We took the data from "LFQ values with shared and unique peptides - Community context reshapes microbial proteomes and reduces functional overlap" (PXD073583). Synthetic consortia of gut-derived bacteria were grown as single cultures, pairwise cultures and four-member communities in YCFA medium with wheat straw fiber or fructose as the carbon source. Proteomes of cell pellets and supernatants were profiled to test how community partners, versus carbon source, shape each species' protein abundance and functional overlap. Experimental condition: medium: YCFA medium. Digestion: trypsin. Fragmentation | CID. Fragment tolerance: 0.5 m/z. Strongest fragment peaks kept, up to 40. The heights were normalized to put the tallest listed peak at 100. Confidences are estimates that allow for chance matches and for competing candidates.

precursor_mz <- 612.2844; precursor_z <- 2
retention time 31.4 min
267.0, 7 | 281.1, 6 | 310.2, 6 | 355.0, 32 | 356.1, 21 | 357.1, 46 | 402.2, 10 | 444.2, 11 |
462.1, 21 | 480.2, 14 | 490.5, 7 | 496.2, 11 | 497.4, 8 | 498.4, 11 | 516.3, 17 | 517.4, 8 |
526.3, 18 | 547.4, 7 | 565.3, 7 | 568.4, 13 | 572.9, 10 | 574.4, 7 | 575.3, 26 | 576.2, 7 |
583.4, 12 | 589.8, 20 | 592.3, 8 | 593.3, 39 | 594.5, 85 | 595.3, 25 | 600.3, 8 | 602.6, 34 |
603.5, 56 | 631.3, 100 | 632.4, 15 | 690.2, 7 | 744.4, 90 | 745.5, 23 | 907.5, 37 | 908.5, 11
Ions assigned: 402.2 = y4; 516.3 = y5; 631.3 = y6; 744.4 = y7; 907.5 = y8; 526.3 = y10^2; 480.2 = b5; 593.3 = b6; 462.1 = b5-H2O; 575.3 = b6-H2O; 690.2 = b7-H2O; 565.3 = a6; 603.5 = parent-H2O^2; 517.4 = y5 13C; 576.2 = b6-H2O 13C; 632.4 = y6 13C; 745.5 = y7 13C; 908.5 = y8 13C
Best candidate: GDGSYIDNGAVR
Reliability: 99%
Error: -2.9 ppm | Share of listed intensity explained: 56% | Bonds covered: 6 of 11 | Protein match: Uncharacterized membrane protein (SAMN02745229_02874, A0A1M6A464) | Protein positions: 75-86 | Order not shown by the fragments: G1-D2, G3-S4, G9-R12